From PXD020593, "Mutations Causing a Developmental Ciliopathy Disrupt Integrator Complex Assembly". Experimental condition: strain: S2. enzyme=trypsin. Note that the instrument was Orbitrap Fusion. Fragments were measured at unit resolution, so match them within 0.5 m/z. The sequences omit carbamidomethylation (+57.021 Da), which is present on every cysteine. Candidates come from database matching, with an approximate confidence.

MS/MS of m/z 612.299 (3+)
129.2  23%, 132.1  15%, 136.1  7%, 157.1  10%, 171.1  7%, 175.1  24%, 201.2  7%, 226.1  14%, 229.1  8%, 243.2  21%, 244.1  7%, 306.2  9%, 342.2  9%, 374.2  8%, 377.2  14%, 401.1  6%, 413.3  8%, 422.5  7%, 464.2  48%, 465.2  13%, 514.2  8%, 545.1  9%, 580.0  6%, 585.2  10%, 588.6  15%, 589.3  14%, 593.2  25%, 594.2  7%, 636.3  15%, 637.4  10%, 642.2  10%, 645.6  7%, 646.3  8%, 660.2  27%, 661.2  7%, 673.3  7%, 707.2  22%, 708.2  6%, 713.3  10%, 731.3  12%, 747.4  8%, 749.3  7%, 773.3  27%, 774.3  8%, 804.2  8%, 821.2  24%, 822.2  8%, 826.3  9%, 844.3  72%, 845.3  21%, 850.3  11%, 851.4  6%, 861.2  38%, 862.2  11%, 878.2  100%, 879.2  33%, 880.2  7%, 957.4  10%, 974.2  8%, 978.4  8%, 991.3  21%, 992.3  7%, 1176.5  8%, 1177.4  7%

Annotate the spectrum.
m/z 175.1: y1+
m/z 306.2: y2+
m/z 377.2: y3+
m/z 422.5: b8++
m/z 464.2: y4+
m/z 465.2: y4+ iso1
m/z 545.1: b5+
m/z 588.6: y11++
m/z 593.2: y5+
m/z 594.2: y5+ iso1
m/z 642.2: b6-H2O+
m/z 646.3: y12++
m/z 660.2: b6+
m/z 661.2: b6+ iso1
m/z 707.2: y6+
m/z 708.2: y6+ iso1
m/z 773.3: b7+
m/z 774.3: b7+ iso1
m/z 804.2: y7-NH3+
m/z 821.2: y7+
m/z 822.2: y7+ iso1
m/z 826.3: b8-H2O+
m/z 844.3: b8+
m/z 845.3: b8+ iso1
m/z 861.2: y8-NH3+
m/z 862.2: y8-NH3+ iso1
m/z 878.2: y8+
m/z 879.2: y8+ iso1
m/z 957.4: b9+
m/z 991.3: y9+
m/z 992.3: y9+ iso1

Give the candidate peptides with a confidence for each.
MKGDLDLAIGNNESAMR
Conf.: 0.99

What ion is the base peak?
Peak m/z 878.2 -> y8+: the last 8 residues (GNNESAMR), charge 1+.